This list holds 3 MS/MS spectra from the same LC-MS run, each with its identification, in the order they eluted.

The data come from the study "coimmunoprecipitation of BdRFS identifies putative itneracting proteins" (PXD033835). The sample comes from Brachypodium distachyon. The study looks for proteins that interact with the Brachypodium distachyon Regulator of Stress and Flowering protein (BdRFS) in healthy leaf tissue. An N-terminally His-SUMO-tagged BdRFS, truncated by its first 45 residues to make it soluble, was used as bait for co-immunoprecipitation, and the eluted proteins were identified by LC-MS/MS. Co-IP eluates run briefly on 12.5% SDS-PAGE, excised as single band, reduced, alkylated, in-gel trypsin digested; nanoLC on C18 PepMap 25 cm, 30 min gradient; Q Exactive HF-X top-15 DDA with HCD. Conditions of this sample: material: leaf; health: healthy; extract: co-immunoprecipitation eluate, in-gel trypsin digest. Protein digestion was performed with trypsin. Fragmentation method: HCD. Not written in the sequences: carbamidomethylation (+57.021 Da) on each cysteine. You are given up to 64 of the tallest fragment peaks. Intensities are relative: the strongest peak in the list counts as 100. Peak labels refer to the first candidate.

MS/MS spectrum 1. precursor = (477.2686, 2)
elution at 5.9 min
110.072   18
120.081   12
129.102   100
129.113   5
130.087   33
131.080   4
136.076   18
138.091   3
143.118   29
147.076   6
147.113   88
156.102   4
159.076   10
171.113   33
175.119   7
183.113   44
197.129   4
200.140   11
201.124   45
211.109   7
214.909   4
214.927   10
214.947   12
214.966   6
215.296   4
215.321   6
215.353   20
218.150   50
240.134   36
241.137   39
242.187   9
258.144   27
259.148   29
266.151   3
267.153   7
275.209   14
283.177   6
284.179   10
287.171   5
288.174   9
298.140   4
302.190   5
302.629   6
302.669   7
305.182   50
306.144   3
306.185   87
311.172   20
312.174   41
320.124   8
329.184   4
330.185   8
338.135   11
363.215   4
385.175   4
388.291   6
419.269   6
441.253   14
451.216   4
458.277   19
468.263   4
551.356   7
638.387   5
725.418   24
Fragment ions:
| m/z | ion |
|---|---|
| 147.113 | y1 |
| 275.209 | y2 |
| 388.291 | y3 |
| 551.356 | y4 |
| 638.387 | y5 |
| 725.418 | y6 |
| 363.215 | y6²⁺ |
| 129.102 | y1-H2O |
| 130.087 | y1-NH3 |
| 211.109 | b2-H2O |
| 298.140 | b3-H2O |
| 385.175 | b4-H2O |
| 201.124 | a2 |
| 468.263 | parent-H2O²⁺ |
| 320.124 | internal-SSY-H2O |
| 338.135 | internal-SSY |
| 451.216 | internal-SSYL |
| 136.076 | Y immonium |
Likeliest peptide: EVSSYLKK, 98%
PTMs: none
Observed mass: 952.523 Da

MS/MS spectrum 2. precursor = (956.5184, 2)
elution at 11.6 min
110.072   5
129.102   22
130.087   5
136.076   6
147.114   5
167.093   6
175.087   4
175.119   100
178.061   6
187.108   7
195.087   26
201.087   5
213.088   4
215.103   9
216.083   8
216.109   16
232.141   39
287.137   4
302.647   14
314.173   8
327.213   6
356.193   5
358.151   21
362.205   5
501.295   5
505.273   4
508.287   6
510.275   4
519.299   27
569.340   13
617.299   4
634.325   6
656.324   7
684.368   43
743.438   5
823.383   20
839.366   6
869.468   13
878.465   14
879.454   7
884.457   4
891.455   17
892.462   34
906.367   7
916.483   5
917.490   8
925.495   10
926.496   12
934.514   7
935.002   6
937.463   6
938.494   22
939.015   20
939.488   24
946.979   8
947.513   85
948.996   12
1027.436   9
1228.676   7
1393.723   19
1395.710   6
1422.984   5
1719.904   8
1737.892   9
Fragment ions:
| m/z | ion |
|---|---|
| 175.119 | y1 |
| 519.299 | y4 |
| 634.325 | y5 |
| 1228.676 | y11 |
| 327.213 | b3 |
| 569.340 | b5 |
| 684.368 | b6 |
| 1393.723 | b13 |
| 1737.892 | b16 |
| 869.468 | b16²⁺ |
| 501.295 | y4-H2O |
| 617.299 | y5-NH3 |
| 891.455 | y16-NH3²⁺ |
| 1719.904 | b16-H2O |
| 947.513 | parent-H2O²⁺ |
| 187.108 | internal-DV-CO |
| 215.103 | internal-DV |
Likeliest peptide: IGRIEDVTPVPTDSTRR, 90%
PTMs: none
Observed mass: 1911.022 Da

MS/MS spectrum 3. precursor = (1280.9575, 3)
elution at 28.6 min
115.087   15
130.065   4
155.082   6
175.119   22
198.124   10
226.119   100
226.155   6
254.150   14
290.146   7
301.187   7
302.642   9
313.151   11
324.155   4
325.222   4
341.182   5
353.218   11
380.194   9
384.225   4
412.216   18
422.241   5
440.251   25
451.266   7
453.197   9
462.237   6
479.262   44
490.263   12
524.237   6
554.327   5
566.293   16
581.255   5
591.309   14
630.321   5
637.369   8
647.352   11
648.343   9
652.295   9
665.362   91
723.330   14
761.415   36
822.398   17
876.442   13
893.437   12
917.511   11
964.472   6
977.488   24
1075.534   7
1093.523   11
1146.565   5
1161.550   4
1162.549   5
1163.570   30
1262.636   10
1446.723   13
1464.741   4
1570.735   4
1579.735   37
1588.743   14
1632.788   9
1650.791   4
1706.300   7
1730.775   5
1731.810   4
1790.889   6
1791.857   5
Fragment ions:
| m/z | ion |
|---|---|
| 175.119 | y1 |
| 290.146 | y2 |
| 490.263 | y4 |
| 591.309 | y5 |
| 761.415 | y7 |
| 876.442 | y8 |
| 977.488 | y9 |
| 1163.570 | y10 |
| 1262.636 | y11 |
| 1464.741 | y13 |
| 1588.743 | y31²⁺ |
| 412.216 | b4 |
| 566.293 | b6 |
| 665.362 | b7 |
| 1446.723 | y13-H2O |
| 1632.788 | y14-H2O |
| 1791.857 | y16-NH3 |
| 1579.735 | y31-H2O²⁺ |
| 647.352 | b7-H2O |
| 384.225 | a4 |
| 637.369 | a7 |
| 155.082 | internal-PG |
| 198.124 | internal-PQ-CO |
| 226.119 | internal-PQ |
| 254.150 | internal-PGV |
| 313.151 | internal-SPQ |
| 324.155 | internal-PPE |
| 380.194 | internal-PQPG |
| 453.197 | internal-PPEE |
| 479.262 | internal-PQPGV |
| 524.237 | internal-PPEEA |
| 581.255 | internal-PPEEAG |
Likeliest peptide: VSPQPGVPPEEAGAAVAAESSTGTWTTVWTDGLTSLDR, 90%
PTMs: none
Observed mass: 3839.851 Da